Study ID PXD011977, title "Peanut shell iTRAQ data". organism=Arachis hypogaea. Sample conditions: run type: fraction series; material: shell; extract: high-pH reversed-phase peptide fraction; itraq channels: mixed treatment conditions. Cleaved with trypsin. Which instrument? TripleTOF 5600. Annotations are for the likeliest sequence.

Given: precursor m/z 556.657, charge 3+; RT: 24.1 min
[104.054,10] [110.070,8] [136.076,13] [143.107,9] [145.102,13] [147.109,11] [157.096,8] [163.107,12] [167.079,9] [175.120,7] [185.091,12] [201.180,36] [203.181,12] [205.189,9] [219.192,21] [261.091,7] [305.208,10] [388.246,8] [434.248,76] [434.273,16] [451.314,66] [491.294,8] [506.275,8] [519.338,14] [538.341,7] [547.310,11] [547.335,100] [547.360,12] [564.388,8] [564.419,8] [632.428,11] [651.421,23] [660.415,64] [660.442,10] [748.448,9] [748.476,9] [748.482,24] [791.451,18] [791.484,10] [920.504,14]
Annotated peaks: 104.054 imm(M), 157.096 internal-PS-CO, 167.079 internal-PS-H2O, 185.091 internal-PS, 261.091 internal-ME, 305.208 intact tag, 434.248 b1, 434.273 y1-NH3, 451.314 y1, 519.338 a2, 547.335 b2, 547.360 y2-NH3, 564.388 y2, 632.428 a3, 651.421 y3, 660.415 b3, 748.482 y4, 791.451 b4, 920.504 b5
Call: (itraq8)-ELIMEPSIK(itraq8)
Match probability: 99%
Alternative assignments: nothing close
Mods: an iTRAQ 8-plex tag on the N-terminus and an iTRAQ 8-plex tag on K9
Chemical formula: C61[13C]14H130N16[15N]2O21S
Theoretical neutral mass: 1666.9789 Da
Share of listed intensity explained: 68%
Backbone bonds with an ion: 8 of 8
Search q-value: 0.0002
Neutral mass: 1666.949 Da
Order not shown by the fragments: none